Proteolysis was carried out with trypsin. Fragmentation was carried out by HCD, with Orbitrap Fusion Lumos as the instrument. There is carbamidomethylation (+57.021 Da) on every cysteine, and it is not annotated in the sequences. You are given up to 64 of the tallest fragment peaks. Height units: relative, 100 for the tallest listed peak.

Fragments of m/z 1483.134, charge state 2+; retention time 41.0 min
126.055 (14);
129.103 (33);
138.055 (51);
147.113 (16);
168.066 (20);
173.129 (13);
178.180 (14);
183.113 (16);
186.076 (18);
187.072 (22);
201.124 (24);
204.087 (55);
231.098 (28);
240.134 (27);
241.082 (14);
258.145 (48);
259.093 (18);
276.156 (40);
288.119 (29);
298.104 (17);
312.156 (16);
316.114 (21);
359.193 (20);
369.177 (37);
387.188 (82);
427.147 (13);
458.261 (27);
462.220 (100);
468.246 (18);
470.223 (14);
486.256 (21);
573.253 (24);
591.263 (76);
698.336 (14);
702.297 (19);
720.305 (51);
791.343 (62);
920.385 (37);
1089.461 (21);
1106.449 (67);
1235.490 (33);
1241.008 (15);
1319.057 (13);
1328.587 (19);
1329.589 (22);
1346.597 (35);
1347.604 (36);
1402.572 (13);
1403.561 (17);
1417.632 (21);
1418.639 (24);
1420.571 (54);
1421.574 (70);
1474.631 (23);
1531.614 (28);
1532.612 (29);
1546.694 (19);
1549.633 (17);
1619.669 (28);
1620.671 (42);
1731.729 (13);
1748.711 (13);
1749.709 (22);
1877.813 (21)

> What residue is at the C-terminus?
Lysine, i.e. K.

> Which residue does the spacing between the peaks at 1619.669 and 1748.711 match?
The observed gap, 129.042, agrees with the residue mass of glutamate (E), 129.043.

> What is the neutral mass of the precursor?
The m/z less the proton mass (1.00728), all multiplied by 2, is 2964.253 Da.

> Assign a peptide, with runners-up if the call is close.
VTEGVTEEEDKEAQGQEGEEAEEGEEK (high, 99%)

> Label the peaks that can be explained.
y1-H2O (129.103), y1 (147.113), a2 (173.129), b2-H2O (183.113), internal EG (187.072), b2 (201.124), internal TE (231.098), internal EE-H2O (241.082), y2-H2O (258.145), internal EE (259.093), y2 (276.156), internal TEG (288.119), internal EGE-H2O (298.104), b3-H2O (312.156), internal EGE (316.114), a4 (359.193), b4-H2O (369.177), b4 (387.188), a5 (458.261), y4 (462.220), b5-H2O (468.246), b5 (486.256), y5-H2O (573.253), y5 (591.263), b7-H2O (698.336), y6-H2O (702.297), y6 (720.305), y7 (791.343), y8 (920.385), b10 (1089.461), y10 (1106.449), y11 (1235.490), b12-H2O (1328.587), b12-H2O+i (1329.589), b12 (1346.597), b12+i (1347.604), y13-H2O (1402.572), b13 (1417.632), b13+i (1418.639), y13 (1420.571), y13+i (1421.574), precursor-NH3²⁺ (1474.631), y14-NH3 (1531.614), y14-NH3+i (1532.612), y15 (1619.669), y15+i (1620.671), y16 (1748.711), y16+i (1749.709)

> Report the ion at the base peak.
Peak at m/z 462.220, assigned y4: the last 4 residues (GEEK), charge 1+.

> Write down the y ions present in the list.
y1, y2, y4, y5, y6, y7, y8, y10, y11, y13, y15 and y16.

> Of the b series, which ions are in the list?
b2, b4, b5, b10, b12 and b13.

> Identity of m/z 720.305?
The peak at m/z 720.305 is assigned to y6, which represents the last 6 residues (EEGEEK), charge 1+.